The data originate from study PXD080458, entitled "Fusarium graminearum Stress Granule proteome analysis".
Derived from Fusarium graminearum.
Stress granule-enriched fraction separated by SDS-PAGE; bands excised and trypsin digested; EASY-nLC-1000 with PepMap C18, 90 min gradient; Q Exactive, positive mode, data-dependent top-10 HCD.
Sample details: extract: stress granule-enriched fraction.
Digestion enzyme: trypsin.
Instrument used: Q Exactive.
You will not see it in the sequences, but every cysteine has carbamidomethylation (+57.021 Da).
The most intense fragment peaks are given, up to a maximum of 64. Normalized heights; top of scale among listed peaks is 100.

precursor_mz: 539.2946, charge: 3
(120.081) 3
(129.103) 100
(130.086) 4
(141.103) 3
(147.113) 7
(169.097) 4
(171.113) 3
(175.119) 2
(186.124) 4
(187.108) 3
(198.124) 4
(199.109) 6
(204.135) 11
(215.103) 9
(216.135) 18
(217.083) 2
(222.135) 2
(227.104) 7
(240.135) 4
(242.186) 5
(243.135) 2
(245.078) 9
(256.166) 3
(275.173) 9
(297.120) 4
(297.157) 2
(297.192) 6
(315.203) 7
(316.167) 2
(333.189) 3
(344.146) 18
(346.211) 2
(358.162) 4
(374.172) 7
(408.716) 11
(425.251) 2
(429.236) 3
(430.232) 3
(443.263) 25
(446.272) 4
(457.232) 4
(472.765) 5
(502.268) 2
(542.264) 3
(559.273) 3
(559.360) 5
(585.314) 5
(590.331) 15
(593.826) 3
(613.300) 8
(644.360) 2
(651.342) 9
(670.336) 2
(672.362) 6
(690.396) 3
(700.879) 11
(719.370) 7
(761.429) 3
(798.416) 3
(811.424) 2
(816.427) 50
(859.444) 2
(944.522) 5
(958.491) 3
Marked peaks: y1 147.113, y2 204.135, y3 275.173, y4 346.211, y5 443.263, y5++ 222.135, y6 590.331, y7 719.370, y8 816.427, y8++ 408.716, y9 944.522, y9++ 472.765, y11++ 593.826, y12++ 651.342, y13++ 700.879, b2 216.135, b3 315.203, b4 430.232, b5 559.273, b6 672.362, y1-H2O 129.103, y1-NH3 130.086, y2-H2O 186.124, y2-NH3 187.108, y8-H2O 798.416, y11-NH3++ 585.314, b2-H2O 198.124, b2-NH3 199.109, b3-H2O 297.192, a6 644.360, int(PA-CO) 141.103, int(PA) 169.097, int(VD) 215.103, int(DE-CO) 217.083, int(PE) 227.104, int(PAA) 240.135, int(LK) 242.186, int(EL) 243.135, int(DE) 245.078, int(PAAG) 297.157, int(FPA) 316.167, int(VDE) 344.146, int(DEL) 358.162, int(PEF) 374.172, int(VDEL) 457.232, int(KPEF) 502.268, int(PEFPA) 542.264, int(PEFPAA) 613.300, F immonium 120.081
Rank 1: SKVDELKPEFPAAGK
Probability: 0.99
Elemental formula: C73H118N18O23 | Theoretical neutral mass: 1614.8617 Da | Explained intensity: 91% | Cleavages seen: 13 of 14 | Observed mass: 1614.862 Da | Stretches of unproven order: S1-K2